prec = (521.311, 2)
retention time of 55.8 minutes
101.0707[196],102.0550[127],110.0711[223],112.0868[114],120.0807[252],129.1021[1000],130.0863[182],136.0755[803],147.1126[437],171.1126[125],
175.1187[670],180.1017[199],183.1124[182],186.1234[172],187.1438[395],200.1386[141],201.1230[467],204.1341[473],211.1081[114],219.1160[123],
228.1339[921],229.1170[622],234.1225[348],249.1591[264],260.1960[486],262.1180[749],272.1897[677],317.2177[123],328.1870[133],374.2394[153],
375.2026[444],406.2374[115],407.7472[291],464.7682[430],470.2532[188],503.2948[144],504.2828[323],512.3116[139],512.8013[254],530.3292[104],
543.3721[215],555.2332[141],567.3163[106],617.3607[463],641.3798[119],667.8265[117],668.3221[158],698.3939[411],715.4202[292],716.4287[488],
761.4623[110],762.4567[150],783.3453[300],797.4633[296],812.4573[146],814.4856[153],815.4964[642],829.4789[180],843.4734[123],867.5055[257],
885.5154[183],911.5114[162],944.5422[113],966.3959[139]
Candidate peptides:
1) LNVGDVLRR, very strong
Modifications: none; Calculated monoisotopic mass: 1040.6091 Da; Intensity explained: 29%; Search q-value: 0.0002; Precursor neutral mass: 1040.607 Da
Ions assigned:
112.0868: Imm-R-NH3
175.1187: y1
200.1386: a2
211.1081: b2-NH3
228.1339: b2
272.1897: y4 2+
328.1870: int. DVL
407.7472: y7 2+
464.7682: y8 2+
512.8013: precursor-NH3 2+
543.3721: y4
698.3939: y6-NH3
715.4202: y6
797.4633: y7-NH3
814.4856: y7
867.5055: b8
911.5114: y8-NH3

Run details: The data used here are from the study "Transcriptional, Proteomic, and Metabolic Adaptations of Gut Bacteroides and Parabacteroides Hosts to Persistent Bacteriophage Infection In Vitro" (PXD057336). The peptides result from digestion with trypsin. Instrument: Orbitrap Exploris 480, HCD.